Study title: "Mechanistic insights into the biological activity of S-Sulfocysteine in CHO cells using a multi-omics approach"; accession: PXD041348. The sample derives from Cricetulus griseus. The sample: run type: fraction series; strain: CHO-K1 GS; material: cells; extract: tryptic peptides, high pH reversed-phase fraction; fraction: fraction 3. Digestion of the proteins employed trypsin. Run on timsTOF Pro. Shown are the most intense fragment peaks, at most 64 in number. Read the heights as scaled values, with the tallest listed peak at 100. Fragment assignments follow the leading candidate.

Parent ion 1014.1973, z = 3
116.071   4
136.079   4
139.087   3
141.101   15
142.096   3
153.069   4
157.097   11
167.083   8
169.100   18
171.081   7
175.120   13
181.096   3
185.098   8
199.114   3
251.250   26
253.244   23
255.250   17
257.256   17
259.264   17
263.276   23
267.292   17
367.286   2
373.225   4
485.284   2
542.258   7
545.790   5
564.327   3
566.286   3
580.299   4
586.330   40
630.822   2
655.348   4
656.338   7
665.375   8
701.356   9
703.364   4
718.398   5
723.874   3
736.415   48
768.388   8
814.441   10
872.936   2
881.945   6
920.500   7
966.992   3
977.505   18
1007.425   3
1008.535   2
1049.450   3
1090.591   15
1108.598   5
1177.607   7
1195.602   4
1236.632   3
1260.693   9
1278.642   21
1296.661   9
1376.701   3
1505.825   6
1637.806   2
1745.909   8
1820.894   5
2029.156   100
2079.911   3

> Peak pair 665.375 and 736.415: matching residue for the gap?
They sit 71.040 apart, and that matches alanine (A) (residue mass 71.037).

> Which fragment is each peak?
y1 (175.120), y9^2 (545.790), b3 (564.327), y5 (586.330), b4 (665.375), y6 (701.356), b5-H2O (718.398), b5 (736.415), y7 (814.441), b7 (920.500), y19^2 (966.992), y8 (977.505), prec-NH3^3 (1008.535), y9 (1090.591), b9 (1108.598), b10-H2O (1177.607), b10 (1195.602), y11 (1260.693), b11-H2O (1278.642), b11 (1296.661)

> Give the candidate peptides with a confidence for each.
1) (tmtpro)-ATSTAPSSTSTPAASSAGLIYIDPSNLR - almost certain

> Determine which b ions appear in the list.
b3, b4, b5, b7, b9, b10 and b11.

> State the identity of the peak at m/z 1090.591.
Peak at m/z 1090.591, assigned y9: the last 9 residues (IYIDPSNLR), charge 1+.